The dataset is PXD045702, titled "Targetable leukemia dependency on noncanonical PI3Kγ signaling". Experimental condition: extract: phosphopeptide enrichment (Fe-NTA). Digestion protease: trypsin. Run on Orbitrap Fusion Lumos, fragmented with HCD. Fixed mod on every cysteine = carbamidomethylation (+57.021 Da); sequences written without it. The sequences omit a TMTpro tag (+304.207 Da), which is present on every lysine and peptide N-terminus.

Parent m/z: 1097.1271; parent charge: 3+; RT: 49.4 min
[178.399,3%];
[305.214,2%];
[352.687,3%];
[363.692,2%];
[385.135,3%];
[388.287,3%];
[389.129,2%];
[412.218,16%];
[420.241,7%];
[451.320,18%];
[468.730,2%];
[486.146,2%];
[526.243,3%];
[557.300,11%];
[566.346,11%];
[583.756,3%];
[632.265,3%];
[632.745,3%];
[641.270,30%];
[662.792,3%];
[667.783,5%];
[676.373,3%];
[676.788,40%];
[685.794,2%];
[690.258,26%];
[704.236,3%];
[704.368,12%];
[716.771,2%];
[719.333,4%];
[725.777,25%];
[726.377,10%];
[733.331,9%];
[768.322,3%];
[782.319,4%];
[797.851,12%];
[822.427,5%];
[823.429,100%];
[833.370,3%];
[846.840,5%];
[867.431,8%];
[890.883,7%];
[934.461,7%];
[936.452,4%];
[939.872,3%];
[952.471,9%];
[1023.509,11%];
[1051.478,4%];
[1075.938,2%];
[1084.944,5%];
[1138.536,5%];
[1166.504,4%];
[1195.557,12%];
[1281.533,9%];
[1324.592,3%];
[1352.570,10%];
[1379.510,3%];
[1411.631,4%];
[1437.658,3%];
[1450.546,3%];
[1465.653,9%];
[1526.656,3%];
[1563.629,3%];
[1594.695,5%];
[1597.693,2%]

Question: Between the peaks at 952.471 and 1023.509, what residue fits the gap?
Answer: The gap amounts to 71.038; the matching residue is alanine (A) at residue mass 71.037.

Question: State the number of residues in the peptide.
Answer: 23 residues long.

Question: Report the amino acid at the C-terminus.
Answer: K, lysine.

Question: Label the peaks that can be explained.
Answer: y1 +K at 451.320; y2 +D at 566.346; y3 +C at 726.377; y3^2 at 363.692; y4 +P at 823.429; y4^2 at 412.218; y5 +E at 952.471; y6 +A at 1023.509; y7 +D at 1138.536; y8 +G at 1195.557; y9 +E at 1324.592; y10 +S at 1411.631; y11 +D at 1526.656; y12 +A at 1597.693; b1 +D at 420.241; b2 +H at 557.300; b3 +F at 704.368; b3^2 at 352.687; b4 +Y at 867.431; b7^2 +S(ph)DD at 632.745; b8 +D at 1379.510; b8^2 at 690.258; b9 +A at 1450.546; b9^2 at 725.777; b10 +I at 1563.629; b10^2 at 782.319; b11^2 +E at 846.840; b13^2 +AD at 939.872; y5-18 at 934.461; b5-98 at 936.452; b5-98^2 at 468.730; b6-98 at 1051.478; b6-98^2 at 526.243; b7-98 at 1166.504; b7-98^2 at 583.756; b8-98 at 1281.533; b8-98^2 at 641.270; b9-98 at 1352.570; b9-98^2 at 676.788; b9-18^2 at 716.771; b10-98 at 1465.653; b10-98^2 at 733.331; b11-98 at 1594.695; b11-98^2 at 797.851; b12-98^2 at 833.370; b13-98^2 at 890.883; b17-98^2 at 1084.944; a3 at 676.373; int(DSEG) at 389.129; cleaved tag at 305.214

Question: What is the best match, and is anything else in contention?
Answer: DHFYS(ph)DDDAIEADSEGDAEPCDK
Match probability: 99%

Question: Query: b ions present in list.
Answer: b1, b2, b3, b4, b7, b8, b9, b10, b11 and b13.

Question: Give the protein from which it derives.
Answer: RRP15-like protein (RRP15, Q9Y3B9), residues 54 to 76.